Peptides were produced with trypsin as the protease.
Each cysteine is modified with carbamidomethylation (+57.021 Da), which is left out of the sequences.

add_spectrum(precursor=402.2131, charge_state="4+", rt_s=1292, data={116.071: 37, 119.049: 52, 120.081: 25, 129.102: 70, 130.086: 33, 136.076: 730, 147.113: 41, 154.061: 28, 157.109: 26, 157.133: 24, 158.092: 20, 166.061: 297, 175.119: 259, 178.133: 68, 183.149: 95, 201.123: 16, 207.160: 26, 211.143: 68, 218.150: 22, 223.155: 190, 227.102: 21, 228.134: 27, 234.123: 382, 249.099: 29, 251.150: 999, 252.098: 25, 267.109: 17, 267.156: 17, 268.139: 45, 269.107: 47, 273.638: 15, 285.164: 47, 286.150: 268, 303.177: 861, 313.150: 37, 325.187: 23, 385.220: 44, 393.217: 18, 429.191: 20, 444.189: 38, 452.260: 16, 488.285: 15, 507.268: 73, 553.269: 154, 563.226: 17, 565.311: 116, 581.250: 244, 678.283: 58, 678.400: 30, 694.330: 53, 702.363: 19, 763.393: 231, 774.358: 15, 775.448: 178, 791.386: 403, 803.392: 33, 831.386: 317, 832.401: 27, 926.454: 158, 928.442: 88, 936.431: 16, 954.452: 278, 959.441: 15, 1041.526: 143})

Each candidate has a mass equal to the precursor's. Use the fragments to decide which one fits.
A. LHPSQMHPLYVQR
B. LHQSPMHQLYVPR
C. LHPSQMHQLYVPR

A

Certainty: 99%
Identified fragments: b2 251.150 | y2 303.177 | imm. Y 136.076 | b7 831.386 | y2-NH3 286.150 | y1 175.119 | int PSQMH 581.250 | a2 223.155 | y6 775.448 | b9 1041.526 | y4 565.311 | int PL-CO 183.149 | b8 928.442 | int PL 211.143 | b6 694.330 | y2-H2O 285.164 | int MH 269.107 | y3-NH3 385.220 | int PSQM 444.189 | int PSQ 313.150 | a7 803.392 | y5 678.400 | int VQ 228.134 | y1-H2O 157.109 | y1-NH3 158.092 | b5-NH3 2+ 273.638